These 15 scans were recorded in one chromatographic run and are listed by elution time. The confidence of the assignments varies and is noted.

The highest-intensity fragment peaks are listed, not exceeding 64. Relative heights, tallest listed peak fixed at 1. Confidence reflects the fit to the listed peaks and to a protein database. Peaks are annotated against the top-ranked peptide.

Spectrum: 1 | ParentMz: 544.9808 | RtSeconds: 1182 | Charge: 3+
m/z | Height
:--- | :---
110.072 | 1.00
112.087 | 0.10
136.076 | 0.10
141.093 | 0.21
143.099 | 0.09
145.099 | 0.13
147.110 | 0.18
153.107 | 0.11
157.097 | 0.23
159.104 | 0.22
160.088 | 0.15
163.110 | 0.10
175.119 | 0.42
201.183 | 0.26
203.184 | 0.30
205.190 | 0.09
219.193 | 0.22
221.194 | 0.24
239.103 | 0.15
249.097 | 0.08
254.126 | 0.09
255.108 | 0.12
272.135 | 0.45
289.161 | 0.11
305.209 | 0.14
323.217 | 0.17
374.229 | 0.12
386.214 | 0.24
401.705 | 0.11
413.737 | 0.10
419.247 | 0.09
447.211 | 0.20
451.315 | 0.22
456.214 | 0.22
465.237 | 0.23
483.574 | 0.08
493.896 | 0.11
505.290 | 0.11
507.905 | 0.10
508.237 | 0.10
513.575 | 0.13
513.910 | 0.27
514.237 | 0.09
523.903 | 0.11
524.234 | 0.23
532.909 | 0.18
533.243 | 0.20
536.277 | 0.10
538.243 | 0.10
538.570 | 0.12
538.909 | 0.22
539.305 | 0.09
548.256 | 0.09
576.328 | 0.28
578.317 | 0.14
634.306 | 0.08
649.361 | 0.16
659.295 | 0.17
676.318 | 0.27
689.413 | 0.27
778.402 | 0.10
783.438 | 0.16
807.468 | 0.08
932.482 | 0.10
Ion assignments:
y1: 451.315
y4: 807.468
b2: 505.290
b3: 576.328
b4: 689.413
b5²⁺: 413.737
prec-NH3³⁺: 539.305
immonium H: 110.072
cleaved tag: 305.209
Leading candidate: [+304.2054]-AEALHNNQK[+304.2054]
P(correct): 0.55
Lower-ranked matches: none of these, 0.45

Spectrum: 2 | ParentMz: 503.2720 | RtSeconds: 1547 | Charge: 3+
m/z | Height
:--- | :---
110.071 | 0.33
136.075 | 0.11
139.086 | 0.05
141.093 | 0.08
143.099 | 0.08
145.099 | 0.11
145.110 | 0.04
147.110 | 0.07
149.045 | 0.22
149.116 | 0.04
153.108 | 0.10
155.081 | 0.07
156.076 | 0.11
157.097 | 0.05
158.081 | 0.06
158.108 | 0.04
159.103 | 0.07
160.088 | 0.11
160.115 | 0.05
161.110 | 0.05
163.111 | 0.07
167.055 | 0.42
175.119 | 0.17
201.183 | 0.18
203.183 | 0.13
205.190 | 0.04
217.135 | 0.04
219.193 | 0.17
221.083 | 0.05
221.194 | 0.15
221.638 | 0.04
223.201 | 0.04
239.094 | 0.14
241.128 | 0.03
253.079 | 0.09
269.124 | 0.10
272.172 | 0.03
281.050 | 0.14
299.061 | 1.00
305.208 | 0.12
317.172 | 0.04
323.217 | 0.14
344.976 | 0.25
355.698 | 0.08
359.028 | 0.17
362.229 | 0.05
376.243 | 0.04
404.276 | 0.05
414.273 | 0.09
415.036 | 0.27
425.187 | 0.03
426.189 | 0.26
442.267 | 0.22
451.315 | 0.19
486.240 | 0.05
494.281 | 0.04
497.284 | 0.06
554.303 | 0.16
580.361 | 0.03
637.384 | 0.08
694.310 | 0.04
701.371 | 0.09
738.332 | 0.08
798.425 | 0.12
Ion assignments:
y1: 175.119
y4: 497.284
y5: 554.303
y6: 701.371
y7: 798.425
b1: 442.267
b1²⁺: 221.638
b4²⁺: 355.698
a1: 414.273
immonium H: 110.071
Leading candidate: [+304.2054]-HPGNPFGPPQR
P(correct): 0.99
Modifications: an iTRAQ 8-plex tag on the N-terminus
Precursor mass error: -3.8 ppm
Share of listed intensity explained: 18%

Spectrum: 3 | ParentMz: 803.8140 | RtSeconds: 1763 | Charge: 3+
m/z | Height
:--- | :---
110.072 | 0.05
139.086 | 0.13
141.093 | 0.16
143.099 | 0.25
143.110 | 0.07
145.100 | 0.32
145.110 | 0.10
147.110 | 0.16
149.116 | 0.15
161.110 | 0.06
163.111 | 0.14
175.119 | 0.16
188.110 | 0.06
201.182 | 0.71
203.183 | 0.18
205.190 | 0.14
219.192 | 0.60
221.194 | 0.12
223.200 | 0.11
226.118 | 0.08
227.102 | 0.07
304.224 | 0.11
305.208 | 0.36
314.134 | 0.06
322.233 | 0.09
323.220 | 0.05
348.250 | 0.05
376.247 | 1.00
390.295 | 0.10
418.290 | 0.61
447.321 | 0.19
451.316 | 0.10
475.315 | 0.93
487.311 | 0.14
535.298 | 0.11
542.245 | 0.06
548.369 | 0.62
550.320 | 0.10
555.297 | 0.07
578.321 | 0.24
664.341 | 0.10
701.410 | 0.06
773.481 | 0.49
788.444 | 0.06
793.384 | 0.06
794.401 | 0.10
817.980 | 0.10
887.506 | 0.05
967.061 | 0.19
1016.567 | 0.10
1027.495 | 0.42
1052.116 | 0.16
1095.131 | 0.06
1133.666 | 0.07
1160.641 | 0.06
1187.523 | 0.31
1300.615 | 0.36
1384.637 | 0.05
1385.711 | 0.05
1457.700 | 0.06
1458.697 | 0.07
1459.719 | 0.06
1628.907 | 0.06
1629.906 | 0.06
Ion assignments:
y1: 451.316
y2: 548.369
y4: 773.481
y12²⁺: 967.061
b1: 376.247
b2: 475.315
b4: 701.410
b5: 788.444
b6: 887.506
b10²⁺: 817.980
a1: 348.250
a2: 447.321
int PES: 314.134
int PESVE: 542.245
Leading candidate: [+304.2054]-AVPESVEVSK[+304.2054]PQPK[+304.2054] selected as M+2
P(correct): 0.99
Modifications: an iTRAQ 8-plex tag on the N-terminus, an iTRAQ 8-plex tag on K10 and an iTRAQ 8-plex tag on K14
Share of listed intensity explained: 33%

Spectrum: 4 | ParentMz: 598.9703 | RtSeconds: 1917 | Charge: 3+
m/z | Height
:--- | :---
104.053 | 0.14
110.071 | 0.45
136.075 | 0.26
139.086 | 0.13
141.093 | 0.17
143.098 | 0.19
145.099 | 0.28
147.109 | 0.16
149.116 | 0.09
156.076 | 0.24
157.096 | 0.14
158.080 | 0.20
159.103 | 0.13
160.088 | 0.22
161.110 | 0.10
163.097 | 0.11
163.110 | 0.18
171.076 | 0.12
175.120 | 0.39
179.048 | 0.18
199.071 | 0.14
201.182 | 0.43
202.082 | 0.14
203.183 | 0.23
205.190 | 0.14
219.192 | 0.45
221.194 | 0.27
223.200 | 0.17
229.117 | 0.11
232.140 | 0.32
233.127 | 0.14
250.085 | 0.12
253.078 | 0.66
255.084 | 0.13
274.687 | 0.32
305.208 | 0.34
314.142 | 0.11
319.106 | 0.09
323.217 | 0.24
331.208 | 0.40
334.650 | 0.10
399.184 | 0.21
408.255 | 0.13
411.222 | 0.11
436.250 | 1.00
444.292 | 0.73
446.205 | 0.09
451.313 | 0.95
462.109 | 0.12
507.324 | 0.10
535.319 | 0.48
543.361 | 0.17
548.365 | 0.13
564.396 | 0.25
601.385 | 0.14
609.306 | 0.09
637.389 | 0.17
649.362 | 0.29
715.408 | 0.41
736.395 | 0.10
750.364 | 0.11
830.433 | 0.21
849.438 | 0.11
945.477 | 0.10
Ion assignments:
y1: 175.120
y2: 232.140
y3: 331.208
y4: 444.292
y5: 543.361
y7: 715.408
y8: 830.433
b1: 436.250
b2: 535.319
b3: 649.362
b4: 736.395
a1: 408.255
a2: 507.324
immonium M: 104.053
Leading candidate: [+304.2054]-MVNSNDDN[+0.9840]GVIVGR
P(correct): 0.95
Modifications: an iTRAQ 8-plex tag on the N-terminus and deamidation on N8
Precursor mass error: +0.3 ppm
Share of listed intensity explained: 32%

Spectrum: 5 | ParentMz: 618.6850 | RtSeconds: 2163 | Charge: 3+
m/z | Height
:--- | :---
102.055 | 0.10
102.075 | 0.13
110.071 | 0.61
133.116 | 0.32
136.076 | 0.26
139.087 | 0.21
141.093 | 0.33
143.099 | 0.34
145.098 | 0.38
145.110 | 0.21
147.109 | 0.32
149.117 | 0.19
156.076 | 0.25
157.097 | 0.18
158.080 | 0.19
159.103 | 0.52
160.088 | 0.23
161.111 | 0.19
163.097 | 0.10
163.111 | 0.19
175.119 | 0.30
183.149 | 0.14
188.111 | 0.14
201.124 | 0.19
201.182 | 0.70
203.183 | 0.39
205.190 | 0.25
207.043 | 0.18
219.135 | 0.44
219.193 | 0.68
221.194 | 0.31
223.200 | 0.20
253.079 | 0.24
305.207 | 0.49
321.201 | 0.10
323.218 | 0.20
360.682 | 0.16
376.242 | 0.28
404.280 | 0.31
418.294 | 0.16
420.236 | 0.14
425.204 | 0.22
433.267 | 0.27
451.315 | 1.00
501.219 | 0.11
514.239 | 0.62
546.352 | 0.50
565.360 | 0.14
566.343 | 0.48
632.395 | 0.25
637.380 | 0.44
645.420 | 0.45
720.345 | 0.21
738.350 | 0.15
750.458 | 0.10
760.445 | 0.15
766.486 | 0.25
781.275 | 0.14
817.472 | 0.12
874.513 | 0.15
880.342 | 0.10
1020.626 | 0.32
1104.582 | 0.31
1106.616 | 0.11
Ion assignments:
y1: 451.315
y2: 566.343
y3: 637.380
y4: 750.458
b1: 376.242
b2: 433.267
b3: 546.352
b4: 645.420
b5: 760.445
b6: 817.472
b9: 1104.582
Leading candidate: [+304.2054]-AGLVN[+0.9840]GTADLADK[+304.2054]
P(correct): 0.99
Modifications: an iTRAQ 8-plex tag on the N-terminus, deamidation on N5 and an iTRAQ 8-plex tag on K13
Precursor mass error: -1.3 ppm
Share of listed intensity explained: 23%

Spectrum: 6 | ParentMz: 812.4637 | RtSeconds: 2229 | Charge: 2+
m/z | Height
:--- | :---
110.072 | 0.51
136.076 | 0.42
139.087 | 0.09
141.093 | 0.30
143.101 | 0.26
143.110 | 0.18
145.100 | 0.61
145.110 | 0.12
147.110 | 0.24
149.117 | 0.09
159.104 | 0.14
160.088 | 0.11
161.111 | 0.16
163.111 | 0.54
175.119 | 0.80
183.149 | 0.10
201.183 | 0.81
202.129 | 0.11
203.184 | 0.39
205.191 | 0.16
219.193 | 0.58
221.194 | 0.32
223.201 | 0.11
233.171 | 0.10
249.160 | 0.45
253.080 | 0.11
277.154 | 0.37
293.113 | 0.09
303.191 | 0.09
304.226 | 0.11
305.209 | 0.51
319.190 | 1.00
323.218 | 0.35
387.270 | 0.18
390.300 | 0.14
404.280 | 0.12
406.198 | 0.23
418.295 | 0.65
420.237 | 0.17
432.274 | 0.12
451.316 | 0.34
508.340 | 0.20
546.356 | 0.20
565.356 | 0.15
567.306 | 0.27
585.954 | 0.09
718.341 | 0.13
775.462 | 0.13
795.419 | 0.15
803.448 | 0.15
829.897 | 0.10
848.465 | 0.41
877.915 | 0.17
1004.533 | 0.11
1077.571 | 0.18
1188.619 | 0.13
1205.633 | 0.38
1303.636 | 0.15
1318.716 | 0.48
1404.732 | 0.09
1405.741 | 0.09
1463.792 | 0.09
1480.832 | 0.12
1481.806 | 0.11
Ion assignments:
y1: 175.119
y8: 848.465
y10: 1077.571
y11: 1205.633
b1: 418.295
b2: 546.356
b4: 775.462
a1: 390.300
prec-NH3²⁺: 803.448
Leading candidate: [+304.2054]-IQTQPGFASTLR selected as M+1
P(correct): 0.65
Lower-ranked matches: none of these, 0.35

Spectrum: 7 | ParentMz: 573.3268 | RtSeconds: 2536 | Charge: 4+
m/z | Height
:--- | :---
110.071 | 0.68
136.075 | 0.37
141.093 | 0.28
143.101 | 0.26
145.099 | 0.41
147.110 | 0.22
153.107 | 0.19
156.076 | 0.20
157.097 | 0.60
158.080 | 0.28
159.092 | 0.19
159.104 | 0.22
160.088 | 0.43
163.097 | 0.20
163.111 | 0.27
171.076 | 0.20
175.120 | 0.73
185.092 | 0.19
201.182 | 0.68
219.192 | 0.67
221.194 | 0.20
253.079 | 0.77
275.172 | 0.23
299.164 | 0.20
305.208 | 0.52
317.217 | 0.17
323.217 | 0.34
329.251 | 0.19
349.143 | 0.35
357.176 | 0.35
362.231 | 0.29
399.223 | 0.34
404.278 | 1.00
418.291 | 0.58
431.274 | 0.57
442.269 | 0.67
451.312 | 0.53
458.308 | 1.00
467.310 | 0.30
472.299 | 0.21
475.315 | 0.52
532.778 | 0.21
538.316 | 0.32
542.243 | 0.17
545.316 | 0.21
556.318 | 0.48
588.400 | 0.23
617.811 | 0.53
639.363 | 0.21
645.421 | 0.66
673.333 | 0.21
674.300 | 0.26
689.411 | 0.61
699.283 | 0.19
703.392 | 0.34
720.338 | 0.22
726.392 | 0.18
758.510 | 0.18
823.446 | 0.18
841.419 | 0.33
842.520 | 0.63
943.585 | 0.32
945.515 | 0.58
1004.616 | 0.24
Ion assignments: none
Leading candidate: no peptide assigned

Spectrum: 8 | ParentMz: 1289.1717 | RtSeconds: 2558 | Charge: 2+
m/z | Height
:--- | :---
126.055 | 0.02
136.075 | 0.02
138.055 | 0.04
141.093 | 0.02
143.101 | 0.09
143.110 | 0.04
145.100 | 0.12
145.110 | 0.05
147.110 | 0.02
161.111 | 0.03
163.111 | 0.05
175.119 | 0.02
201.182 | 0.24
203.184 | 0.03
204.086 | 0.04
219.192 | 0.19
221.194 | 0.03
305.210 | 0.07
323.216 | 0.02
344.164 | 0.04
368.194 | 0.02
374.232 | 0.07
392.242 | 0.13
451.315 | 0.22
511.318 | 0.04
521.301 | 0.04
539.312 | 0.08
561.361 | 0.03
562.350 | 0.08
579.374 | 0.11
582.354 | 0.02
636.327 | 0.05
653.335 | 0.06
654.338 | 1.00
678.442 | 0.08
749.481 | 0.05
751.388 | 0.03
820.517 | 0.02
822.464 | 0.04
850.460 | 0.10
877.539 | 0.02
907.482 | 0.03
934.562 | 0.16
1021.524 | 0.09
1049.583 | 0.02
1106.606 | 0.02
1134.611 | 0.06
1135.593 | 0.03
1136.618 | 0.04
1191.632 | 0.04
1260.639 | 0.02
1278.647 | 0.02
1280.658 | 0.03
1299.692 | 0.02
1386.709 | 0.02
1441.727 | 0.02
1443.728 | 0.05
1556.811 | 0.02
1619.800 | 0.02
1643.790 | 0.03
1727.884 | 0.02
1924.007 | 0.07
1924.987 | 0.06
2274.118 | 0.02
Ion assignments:
y1: 451.315
y2: 579.374
y3: 678.442
y4: 749.481
y5: 820.517
y6: 877.539
y7: 934.562
y8: 1049.583
y9: 1136.618
y10: 1299.692
y11: 1386.709
y12: 1443.728
y13: 1556.811
y15: 1727.884
y17: 1924.007
b1: 392.242
b2: 539.312
b3: 654.338
b4: 751.388
b5: 850.460
b6: 907.482
b7: 1021.524
b8: 1134.611
b9: 1191.632
b10: 1278.647
b11: 1441.727
b13: 1643.790
y2-H2O: 561.361
y2-NH3: 562.350
b2-H2O: 521.301
b3-H2O: 636.327
b10-H2O: 1260.639
a2: 511.318
a5: 822.464
a8: 1106.606
prec-NH3²⁺: 1280.658
int PVGN: 368.194
immonium Y: 136.075
cleaved tag: 305.210
Leading candidate: [+304.2054]-SFDPVGNLGSYSDGGAAVQK[+304.2054]
P(correct): 0.99
Modifications: an iTRAQ 8-plex tag on the N-terminus and an iTRAQ 8-plex tag on K20
Precursor mass error: -1.7 ppm
Share of listed intensity explained: 69%

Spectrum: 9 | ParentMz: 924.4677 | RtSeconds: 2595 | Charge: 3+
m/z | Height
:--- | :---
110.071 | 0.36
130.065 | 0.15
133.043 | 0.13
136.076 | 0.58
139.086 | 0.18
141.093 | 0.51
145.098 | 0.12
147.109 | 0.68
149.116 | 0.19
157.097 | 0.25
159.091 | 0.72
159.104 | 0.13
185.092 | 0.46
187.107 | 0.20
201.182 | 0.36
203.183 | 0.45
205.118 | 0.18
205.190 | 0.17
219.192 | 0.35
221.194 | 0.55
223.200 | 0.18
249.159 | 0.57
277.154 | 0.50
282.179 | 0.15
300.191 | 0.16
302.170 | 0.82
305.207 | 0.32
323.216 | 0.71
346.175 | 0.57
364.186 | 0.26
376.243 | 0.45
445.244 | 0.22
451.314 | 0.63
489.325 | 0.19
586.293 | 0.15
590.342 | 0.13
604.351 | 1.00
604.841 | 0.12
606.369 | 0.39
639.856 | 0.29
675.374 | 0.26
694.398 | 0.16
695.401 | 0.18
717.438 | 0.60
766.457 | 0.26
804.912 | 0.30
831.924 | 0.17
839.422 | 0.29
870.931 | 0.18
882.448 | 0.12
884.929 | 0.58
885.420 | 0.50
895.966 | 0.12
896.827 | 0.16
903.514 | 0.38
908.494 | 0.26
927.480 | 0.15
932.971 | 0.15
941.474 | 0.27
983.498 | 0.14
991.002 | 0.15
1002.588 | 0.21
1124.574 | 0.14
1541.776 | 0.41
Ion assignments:
y1: 451.314
y4: 766.457
y5: 903.514
y6: 1002.588
y12²⁺: 831.924
y13²⁺: 882.448
y14²⁺: 932.971
y15²⁺: 983.498
b2: 277.154
b3: 364.186
b3-H2O: 346.175
b4-H2O: 445.244
a2: 249.159
int LSV-H2O: 282.179
int LSV: 300.191
immonium H: 110.071
immonium C(cam): 133.043
immonium Y: 136.076
Leading candidate: YLSVLTETTTC[+57.0215]NEGTVVHSLDK[+304.2054]
P(correct): 0.90
Modifications: carbamidomethylation on C11 and an iTRAQ 8-plex tag on K22
Precursor mass error: -6.8 ppm
Share of listed intensity explained: 27%

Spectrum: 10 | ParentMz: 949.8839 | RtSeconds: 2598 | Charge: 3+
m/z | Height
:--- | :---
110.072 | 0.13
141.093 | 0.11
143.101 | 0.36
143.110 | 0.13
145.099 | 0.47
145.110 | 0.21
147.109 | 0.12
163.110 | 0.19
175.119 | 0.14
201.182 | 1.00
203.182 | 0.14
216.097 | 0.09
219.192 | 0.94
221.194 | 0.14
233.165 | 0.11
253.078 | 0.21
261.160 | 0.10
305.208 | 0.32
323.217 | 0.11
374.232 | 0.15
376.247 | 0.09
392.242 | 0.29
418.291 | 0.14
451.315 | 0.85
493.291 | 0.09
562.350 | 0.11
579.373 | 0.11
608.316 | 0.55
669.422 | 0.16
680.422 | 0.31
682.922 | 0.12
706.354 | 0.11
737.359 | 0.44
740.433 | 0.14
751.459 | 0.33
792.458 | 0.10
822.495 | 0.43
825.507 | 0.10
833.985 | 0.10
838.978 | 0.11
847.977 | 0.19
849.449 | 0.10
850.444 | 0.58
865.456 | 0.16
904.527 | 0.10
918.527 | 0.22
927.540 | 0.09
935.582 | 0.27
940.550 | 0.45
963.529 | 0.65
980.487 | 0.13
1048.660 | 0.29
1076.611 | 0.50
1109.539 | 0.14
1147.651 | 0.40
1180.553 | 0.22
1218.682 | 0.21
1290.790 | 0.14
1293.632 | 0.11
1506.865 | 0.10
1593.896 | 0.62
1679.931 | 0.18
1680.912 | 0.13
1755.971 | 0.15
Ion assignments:
y1: 451.315
y3: 669.422
y5: 825.507
y6: 940.550
b8²⁺: 682.922
b9²⁺: 740.433
b11²⁺: 847.977
b12²⁺: 904.527
y4-NH3: 751.459
b11-H2O²⁺: 838.978
Leading candidate: [+304.2054]-K[+304.2054]VTGGALEDSQLVDGVAFK[+304.2054] selected as M+1
P(correct): 0.90
Modifications: an iTRAQ 8-plex tag on the N-terminus, an iTRAQ 8-plex tag on K1 and an iTRAQ 8-plex tag on K19
Share of listed intensity explained: 16%

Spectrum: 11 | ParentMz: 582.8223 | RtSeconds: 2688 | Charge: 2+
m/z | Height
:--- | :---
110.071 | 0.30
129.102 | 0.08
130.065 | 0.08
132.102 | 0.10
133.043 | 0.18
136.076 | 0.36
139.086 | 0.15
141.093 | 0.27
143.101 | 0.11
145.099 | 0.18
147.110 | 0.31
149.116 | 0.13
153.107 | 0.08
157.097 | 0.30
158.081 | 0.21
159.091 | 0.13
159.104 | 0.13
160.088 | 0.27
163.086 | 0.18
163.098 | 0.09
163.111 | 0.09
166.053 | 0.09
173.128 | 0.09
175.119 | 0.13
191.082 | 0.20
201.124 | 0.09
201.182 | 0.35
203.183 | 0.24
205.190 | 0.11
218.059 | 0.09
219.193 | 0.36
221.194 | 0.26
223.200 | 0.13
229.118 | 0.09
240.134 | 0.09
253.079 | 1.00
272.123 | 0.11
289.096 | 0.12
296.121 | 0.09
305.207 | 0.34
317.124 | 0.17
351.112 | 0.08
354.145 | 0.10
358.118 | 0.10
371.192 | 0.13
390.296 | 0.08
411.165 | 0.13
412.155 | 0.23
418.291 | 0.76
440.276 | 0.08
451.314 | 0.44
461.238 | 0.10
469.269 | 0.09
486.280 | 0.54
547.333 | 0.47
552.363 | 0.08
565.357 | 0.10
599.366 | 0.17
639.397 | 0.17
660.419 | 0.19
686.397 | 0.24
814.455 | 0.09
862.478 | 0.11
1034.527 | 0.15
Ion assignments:
y1: 132.102
b1: 418.291
b2: 547.333
b3: 660.419
b5: 862.478
y2-NH3: 229.118
a1: 390.296
Leading candidate: [+304.2054]-LELSDGNL
P(correct): 0.60
Lower-ranked matches: none of these, 0.40

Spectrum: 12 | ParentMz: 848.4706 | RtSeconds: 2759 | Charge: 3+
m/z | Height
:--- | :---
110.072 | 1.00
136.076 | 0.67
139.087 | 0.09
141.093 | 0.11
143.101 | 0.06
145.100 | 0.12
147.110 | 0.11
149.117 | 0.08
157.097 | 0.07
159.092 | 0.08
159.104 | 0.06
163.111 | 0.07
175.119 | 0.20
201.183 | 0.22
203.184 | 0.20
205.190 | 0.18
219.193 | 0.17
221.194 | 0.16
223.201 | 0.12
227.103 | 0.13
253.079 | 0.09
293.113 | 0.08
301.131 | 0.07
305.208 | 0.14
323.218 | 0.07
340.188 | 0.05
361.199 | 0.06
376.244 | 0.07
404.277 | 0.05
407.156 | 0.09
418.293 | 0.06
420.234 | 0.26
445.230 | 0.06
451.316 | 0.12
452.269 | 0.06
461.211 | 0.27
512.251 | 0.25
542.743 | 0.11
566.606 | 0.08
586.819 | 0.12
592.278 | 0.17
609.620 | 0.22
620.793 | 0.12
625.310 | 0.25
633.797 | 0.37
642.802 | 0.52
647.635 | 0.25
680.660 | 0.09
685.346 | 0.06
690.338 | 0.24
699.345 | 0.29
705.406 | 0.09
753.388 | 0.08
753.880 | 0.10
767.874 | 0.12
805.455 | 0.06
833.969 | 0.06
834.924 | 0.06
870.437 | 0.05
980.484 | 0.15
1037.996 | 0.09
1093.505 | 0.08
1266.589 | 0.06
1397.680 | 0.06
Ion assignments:
y1: 175.119
y7: 805.455
b1: 418.293
Leading candidate: [+304.2054]-LK[+304.2054]EQMLEQEELISSTR selected as M+1
P(correct): 0.35
Lower-ranked matches: none of these, 0.65

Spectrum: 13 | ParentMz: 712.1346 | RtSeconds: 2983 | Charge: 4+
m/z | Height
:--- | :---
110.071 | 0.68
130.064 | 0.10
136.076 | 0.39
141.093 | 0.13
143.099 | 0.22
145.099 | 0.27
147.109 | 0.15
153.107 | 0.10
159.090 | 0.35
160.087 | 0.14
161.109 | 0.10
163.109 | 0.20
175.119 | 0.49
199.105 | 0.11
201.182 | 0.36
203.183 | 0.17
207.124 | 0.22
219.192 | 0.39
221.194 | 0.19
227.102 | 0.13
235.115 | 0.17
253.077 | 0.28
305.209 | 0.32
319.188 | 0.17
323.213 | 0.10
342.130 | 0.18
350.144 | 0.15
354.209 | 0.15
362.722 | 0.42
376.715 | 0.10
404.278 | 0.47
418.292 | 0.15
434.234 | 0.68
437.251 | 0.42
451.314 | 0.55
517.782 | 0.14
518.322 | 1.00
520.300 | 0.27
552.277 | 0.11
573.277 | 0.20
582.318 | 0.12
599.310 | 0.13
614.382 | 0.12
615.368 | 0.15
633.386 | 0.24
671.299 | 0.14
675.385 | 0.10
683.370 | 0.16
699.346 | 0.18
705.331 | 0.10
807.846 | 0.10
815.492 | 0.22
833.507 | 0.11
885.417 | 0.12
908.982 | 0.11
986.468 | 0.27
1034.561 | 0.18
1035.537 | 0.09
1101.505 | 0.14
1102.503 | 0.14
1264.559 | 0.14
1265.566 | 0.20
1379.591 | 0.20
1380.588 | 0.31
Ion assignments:
y1: 451.314
y2: 614.382
y6: 1034.561
y6²⁺: 517.782
y7²⁺: 599.310
b2: 520.300
b3: 633.386
b5: 833.507
b3-H2O: 615.368
b5-H2O: 815.492
int PED: 342.130
immonium H: 110.071
immonium Y: 136.076
Leading candidate: [+304.2054]-SQILSLPEDYVVYPAHDYK[+304.2054]
P(correct): 0.80
Lower-ranked matches: none of these, 0.20

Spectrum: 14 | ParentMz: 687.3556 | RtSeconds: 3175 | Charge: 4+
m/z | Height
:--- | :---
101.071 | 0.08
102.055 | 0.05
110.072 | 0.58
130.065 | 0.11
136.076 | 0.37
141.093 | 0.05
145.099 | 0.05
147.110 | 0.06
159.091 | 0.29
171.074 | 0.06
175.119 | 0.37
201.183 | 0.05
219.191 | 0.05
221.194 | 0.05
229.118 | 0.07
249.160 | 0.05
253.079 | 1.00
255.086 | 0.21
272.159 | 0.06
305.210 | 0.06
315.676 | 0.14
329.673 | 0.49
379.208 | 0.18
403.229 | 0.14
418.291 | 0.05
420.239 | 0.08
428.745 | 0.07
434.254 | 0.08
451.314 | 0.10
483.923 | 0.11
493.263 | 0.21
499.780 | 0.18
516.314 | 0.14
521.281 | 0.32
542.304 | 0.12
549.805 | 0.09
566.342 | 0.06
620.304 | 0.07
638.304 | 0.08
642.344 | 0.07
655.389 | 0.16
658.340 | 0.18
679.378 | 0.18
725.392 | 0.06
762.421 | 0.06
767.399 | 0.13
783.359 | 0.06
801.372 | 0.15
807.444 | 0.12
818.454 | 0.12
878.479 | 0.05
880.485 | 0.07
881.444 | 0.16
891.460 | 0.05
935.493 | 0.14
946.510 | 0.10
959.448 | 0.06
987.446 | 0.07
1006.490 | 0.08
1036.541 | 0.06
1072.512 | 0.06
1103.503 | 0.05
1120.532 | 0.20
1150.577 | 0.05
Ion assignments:
y1: 175.119
y3: 403.229
y4: 516.314
y5: 679.378
y6: 807.444
y7: 878.479
y8: 935.493
y9: 1036.541
y10: 1150.577
y15²⁺: 881.444
b2: 521.281
b3: 658.340
b3²⁺: 329.673
b4²⁺: 379.208
b5²⁺: 428.745
b6²⁺: 493.263
b7²⁺: 549.805
b10²⁺: 725.392
b10³⁺: 483.923
int VE: 229.118
immonium Q: 101.071
immonium E: 102.055
immonium H: 110.072
immonium Y: 136.076
cleaved tag: 305.210
Leading candidate: [+304.2054]-TDHVVEIVHDFNTGAQYIIDR
P(correct): 0.99
Modifications: an iTRAQ 8-plex tag on the N-terminus
Precursor mass error: -3.5 ppm
Share of listed intensity explained: 49%

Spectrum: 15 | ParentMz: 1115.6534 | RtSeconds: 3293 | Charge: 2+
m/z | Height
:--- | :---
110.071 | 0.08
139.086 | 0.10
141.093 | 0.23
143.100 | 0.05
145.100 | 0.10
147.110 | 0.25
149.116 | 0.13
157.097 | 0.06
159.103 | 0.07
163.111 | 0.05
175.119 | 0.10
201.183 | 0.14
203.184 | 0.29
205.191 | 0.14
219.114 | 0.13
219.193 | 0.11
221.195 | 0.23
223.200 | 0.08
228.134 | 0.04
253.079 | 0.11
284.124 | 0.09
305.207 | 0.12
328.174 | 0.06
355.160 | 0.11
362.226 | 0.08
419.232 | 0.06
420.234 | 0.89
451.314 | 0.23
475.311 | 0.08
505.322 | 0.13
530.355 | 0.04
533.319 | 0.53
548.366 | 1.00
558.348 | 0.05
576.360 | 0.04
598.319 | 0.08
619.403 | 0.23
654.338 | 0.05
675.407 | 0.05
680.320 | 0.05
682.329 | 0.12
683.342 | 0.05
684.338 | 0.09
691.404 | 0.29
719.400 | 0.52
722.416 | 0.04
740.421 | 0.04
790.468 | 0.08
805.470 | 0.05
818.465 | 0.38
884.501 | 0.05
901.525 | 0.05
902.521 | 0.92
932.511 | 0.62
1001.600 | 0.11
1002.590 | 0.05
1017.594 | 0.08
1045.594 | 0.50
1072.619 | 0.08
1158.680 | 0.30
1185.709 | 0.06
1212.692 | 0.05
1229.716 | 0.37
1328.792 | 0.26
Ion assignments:
y1: 451.314
y2: 548.366
y3: 619.403
y5: 805.470
y6: 902.521
y7: 1001.600
y8: 1072.619
y9: 1185.709
b1: 420.234
b2: 533.319
b3: 719.400
b4: 818.465
b5: 932.511
b6: 1045.594
b7: 1158.680
b8: 1229.716
b9: 1328.792
y2-H2O: 530.355
y6-H2O: 884.501
b8-NH3: 1212.692
a2: 505.322
a3: 691.404
a4: 790.468
a6: 1017.594
int NI: 228.134
int PGE: 284.124
int PGEA: 355.160
Leading candidate: [+304.2054]-DLWVNILAVPGEAPK[+304.2054]
P(correct): 0.99
Modifications: an iTRAQ 8-plex tag on the N-terminus and an iTRAQ 8-plex tag on K15
Precursor mass error: -2.7 ppm
Share of listed intensity explained: 69%

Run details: In terms of species, the sample is from Penaeus vannamei. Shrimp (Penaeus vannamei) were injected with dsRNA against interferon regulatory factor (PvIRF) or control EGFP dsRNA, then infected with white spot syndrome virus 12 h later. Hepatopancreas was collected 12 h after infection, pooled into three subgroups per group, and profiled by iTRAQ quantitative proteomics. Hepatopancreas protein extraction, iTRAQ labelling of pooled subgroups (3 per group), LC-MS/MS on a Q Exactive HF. Sample conditions: material: hepatopancreas; treatment: white spot syndrome virus infection; time: 12 h post infection. Protein cleavage by trypsin. Tandem mass spectra were obtained on Q Exactive HF.